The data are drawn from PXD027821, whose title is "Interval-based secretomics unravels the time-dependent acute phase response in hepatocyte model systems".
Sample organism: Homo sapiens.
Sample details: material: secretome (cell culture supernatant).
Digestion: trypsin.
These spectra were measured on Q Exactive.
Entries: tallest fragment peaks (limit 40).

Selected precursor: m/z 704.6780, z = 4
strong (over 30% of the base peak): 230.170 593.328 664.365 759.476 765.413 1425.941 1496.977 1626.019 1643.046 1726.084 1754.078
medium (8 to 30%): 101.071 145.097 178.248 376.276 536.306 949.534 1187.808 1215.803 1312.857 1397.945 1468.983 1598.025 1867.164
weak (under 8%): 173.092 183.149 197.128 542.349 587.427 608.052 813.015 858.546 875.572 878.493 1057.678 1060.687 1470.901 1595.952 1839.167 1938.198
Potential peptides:
#1 [+229.1629]-K[+229.1629]GDVK[+229.1629]PLAEQIAITAGC[+57.0215]K[+229.1629] (0.99)
Modifications: a TMT 6/10/11-plex tag on the N-terminus, a TMT 6/10/11-plex tag on K1, a TMT 6/10/11-plex tag on K5, carbamidomethylation on C17 and a TMT 6/10/11-plex tag on K18
Molecular formula: C114[13C]16H223N27[15N]4O34S
Precursor error: +0.6 ppm
Bonds covered: 16 of 17
Precursor neutral mass: 2814.683 Da
Order taken from the database: G2-D3
Ions assigned: y1 (376.276); y2 (536.306); y3 (593.328); y4 (664.365); y5 (765.413); y6 (878.493); y7 (949.534); b1 (587.427); b3 (759.476); b4 (858.546); b5 (1215.803); b6 (1312.857); b7 (1425.941); b8 (1496.977); b9 (1626.019); b10 (1754.078); b11 (1867.164); b12 (1938.198); a5 (1187.808); a7 (1397.945); a8 (1468.983); a9 (1598.025); a10 (1726.084); a11 (1839.167); TA-28 internal (145.097); TA internal (173.092); imm(Q) (101.071); tag ion (230.170)